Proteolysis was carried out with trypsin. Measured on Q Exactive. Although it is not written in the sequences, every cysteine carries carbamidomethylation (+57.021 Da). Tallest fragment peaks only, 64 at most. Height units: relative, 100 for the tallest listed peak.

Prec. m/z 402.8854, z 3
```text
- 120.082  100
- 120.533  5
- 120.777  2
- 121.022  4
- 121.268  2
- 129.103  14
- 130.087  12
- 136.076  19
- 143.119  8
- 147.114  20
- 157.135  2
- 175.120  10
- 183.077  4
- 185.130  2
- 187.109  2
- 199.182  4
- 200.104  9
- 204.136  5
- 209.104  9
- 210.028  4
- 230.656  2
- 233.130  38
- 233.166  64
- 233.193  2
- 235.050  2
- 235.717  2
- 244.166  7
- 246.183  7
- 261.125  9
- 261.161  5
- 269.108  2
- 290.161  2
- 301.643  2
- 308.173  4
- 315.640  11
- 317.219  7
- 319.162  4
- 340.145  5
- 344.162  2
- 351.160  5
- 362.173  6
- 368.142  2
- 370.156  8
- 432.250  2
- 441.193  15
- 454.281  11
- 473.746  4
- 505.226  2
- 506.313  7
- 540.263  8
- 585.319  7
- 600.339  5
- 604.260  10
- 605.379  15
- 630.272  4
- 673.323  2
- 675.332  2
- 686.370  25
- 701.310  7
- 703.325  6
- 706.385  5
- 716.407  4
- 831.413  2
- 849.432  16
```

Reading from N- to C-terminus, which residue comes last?
Lysine, i.e. K.

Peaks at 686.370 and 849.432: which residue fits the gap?
A difference of 163.062 is observed; it matches tyrosine (Y), residue mass 163.063.

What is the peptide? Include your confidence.
FIPYTMHAVK
Confidence: 0.99
Other possibilities: n/a

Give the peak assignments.
120.082 -> imm F; 233.166 -> a2; 233.130 -> int PY-CO; 686.370 -> y6; 147.114 -> y1; 136.076 -> imm Y; 849.432 -> y7; 441.193 -> int TMHA; 129.103 -> y1-H2O; 130.087 -> y1-NH3; 454.281 -> y4; 261.125 -> int PY; 209.104 -> int HA; 370.156 -> int TMH; 317.219 -> y3; 585.319 -> y5; 246.183 -> y2; 701.310 -> int PYTMHA; 362.173 -> int PYT; 340.145 -> int MHA; 261.161 -> b2; 308.173 -> int HAV; 630.272 -> int PYTMH; 473.746 -> y8 2+; 831.413 -> y7-H2O; 269.108 -> int MH; 344.162 -> int PYT-H2O